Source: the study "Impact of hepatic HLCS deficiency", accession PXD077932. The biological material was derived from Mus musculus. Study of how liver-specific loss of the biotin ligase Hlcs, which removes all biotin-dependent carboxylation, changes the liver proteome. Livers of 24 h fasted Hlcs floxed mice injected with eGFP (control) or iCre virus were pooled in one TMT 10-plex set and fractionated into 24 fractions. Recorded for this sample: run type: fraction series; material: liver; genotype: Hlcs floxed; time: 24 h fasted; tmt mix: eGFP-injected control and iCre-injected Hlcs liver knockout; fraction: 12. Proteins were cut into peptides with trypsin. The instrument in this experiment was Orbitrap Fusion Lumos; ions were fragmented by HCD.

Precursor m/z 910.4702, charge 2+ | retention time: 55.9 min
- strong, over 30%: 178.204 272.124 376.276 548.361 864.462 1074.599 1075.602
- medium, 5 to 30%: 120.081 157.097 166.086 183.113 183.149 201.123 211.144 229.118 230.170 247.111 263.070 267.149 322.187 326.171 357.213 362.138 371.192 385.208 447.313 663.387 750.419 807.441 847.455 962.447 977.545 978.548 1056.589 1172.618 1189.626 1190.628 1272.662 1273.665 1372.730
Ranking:
1) GVDIVM[+15.9949]DPLGGSDTAK[+229.1629] (99%)
Precursor mass error: +1.2 ppm
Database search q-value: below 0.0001
Source protein: Synaptic vesicle membrane protein VAT-1 homolog (Vat1, Q62465)
Precursor neutral mass: 1818.926 Da
Annotation: 157.097 -> b2; 183.149 -> internal PL-CO; 201.123 -> internal DI-CO; 211.144 -> internal PL; 229.118 -> internal DI; 230.170 -> whole tag; 247.111 -> internal VM[+15.9949]; 263.070 -> internal M[+15.9949]D; 272.124 -> b3; 326.171 -> internal DPL; 357.213 -> a4; 362.138 -> internal VM[+15.9949]D; 376.276 -> y1; 385.208 -> b4; 447.313 -> y2; 548.361 -> y3; 663.387 -> y4; 750.419 -> y5; 807.441 -> y6; 864.462 -> y7; 977.545 -> y8; 978.548 -> y8 iso1; 1056.589 -> y9-H2O; 1074.599 -> y9; 1189.626 -> y10; 1272.662 -> y11-CH4SO